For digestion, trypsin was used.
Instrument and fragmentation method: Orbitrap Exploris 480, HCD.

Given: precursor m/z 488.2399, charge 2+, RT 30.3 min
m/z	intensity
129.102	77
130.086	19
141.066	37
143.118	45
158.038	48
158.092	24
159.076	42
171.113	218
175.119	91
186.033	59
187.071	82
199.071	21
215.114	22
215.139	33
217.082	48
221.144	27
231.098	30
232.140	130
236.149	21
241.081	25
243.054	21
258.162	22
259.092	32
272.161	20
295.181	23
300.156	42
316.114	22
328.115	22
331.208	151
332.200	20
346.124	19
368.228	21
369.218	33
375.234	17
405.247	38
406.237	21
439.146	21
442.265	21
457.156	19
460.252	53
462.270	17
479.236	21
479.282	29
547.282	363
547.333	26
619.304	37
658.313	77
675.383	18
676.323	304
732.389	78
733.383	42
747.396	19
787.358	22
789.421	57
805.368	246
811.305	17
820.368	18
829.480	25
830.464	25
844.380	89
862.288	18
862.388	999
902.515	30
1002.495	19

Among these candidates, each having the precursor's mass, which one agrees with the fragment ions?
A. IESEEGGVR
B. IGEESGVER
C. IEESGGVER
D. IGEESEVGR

(D)
Compare the matched b and y ions: 3 for A, 8 for B, 3 for C and 10 for D.

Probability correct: 0.99
Fragment ions:
- a2, 143.118
- y1-NH3, 158.092
- int GE-CO, 159.076
- b2, 171.113
- y1, 175.119
- int GE, 187.071
- int ES-H2O, 199.071
- y2-NH3, 215.114
- int ES, 217.082
- int EE-CO, 231.098
- y2, 232.140
- int EE-H2O, 241.081
- int EE, 259.092
- a3, 272.161
- b3, 300.156
- int GEE, 316.114
- int EES-H2O, 328.115
- y3, 331.208
- int EES, 346.124
- y4, 460.252
- parent-H2O(2+), 479.236
- y5, 547.282
- y6-H2O, 658.313
- y6, 676.323
- y7-H2O, 787.358
- y7, 805.368
- y8-H2O, 844.380
- y8, 862.388